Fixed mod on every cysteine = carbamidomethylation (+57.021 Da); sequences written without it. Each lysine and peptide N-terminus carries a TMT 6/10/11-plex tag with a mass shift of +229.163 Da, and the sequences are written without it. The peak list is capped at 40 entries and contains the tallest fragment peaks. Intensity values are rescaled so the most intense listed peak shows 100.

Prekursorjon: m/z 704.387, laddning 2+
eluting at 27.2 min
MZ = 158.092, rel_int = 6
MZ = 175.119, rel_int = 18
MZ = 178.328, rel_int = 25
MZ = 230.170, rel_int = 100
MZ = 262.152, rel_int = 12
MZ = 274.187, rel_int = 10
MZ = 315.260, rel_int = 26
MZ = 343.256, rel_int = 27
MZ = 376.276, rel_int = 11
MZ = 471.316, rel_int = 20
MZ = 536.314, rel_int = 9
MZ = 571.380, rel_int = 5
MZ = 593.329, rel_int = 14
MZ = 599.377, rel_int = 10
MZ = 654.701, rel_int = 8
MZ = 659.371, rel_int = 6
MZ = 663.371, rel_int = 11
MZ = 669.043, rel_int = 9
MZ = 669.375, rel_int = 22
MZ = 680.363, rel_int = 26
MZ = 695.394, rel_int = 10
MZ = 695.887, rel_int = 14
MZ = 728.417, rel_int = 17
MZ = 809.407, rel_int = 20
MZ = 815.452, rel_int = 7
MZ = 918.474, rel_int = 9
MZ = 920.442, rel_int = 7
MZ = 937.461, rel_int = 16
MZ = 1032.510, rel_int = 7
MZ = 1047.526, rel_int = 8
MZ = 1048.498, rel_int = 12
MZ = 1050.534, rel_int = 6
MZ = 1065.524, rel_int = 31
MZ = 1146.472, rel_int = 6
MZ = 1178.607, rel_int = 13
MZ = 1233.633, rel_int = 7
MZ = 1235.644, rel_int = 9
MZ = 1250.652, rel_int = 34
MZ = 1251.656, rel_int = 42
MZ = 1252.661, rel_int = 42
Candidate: IQQESGCK (almost certain)
Modifications: only the fixed ones
Formula: C53[13C]8H104N14[15N]2O19S
Intensity explained: 57%
Bonds covered: 7 of 7
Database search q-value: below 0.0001
Protein match: Far upstream element-binding protein 1 (FUBP1, Q96AE4)
Species: Homo sapiens
Observed mass: 1406.759 Da
Fragment ions: 230.17: tag ion, 1065.52: y7, 343.26: b1, 315.26: a1, 680.36: y4, 471.32: b2, 809.41: y5, 728.42: b4, 937.46: y6, 593.33: y3, 695.89: precursor-NH3^2, 1048.50: y7-NH3, 376.28: y1, 695.39: precursor-H2O^2, 599.38: b3, 536.31: y2, 1047.53: y7-H2O, 815.45: b5, 1032.51: b7, 920.44: y6-NH3, 571.38: a3

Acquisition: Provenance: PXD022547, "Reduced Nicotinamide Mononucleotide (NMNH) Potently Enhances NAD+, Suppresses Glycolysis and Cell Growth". The sample is from Homo sapiens. Sample details: material: cultured cells. Digestion of the proteins employed trypsin. Recorded with HCD fragmentation (instrument: Orbitrap Fusion Lumos).